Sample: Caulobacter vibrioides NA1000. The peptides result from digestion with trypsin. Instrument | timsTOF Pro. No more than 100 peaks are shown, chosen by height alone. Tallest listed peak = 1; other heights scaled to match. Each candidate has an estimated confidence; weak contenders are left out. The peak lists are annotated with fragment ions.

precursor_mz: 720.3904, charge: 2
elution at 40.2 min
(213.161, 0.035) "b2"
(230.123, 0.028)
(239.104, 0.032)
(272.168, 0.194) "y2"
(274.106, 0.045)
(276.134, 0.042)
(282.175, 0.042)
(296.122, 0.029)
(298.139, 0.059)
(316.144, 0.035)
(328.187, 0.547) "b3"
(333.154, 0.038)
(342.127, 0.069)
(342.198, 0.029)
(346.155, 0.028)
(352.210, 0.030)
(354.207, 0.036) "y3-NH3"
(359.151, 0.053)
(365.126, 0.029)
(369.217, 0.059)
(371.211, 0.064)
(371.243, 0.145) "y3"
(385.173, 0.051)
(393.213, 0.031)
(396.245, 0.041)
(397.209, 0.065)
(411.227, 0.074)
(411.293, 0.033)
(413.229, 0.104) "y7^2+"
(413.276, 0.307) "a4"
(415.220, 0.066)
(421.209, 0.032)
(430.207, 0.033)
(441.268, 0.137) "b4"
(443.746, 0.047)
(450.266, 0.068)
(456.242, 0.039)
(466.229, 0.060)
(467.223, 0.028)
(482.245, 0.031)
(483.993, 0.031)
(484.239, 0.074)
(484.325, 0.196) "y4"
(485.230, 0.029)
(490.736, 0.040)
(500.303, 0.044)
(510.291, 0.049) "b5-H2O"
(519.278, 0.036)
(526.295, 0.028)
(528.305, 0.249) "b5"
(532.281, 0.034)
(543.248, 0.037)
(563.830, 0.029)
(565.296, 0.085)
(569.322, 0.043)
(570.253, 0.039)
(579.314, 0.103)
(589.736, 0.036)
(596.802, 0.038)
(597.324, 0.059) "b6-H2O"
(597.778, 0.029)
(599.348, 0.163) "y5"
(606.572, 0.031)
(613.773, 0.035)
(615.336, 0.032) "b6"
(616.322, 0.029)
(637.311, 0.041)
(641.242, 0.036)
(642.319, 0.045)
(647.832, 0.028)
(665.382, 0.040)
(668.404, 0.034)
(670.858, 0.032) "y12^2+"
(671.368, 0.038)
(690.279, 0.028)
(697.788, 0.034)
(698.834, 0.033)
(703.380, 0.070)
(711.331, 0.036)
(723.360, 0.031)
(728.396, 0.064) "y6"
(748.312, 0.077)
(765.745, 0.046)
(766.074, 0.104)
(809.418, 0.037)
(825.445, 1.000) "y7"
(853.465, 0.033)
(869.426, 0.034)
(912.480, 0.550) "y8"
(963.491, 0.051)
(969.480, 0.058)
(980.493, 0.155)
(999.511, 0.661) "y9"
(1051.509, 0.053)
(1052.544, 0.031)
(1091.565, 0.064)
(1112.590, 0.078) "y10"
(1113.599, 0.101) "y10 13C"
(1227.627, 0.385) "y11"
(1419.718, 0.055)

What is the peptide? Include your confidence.
#1 VLDLSSPEDLVPR (99%)

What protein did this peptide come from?
Magnesium and cobalt transport protein CorA (CCNA_03285, A0A0H3CBZ0), residues 17 to 29.

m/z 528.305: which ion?
The peak at m/z 528.305 is the ion b5, which here means the first 5 residues (VLDLS), charge 1+.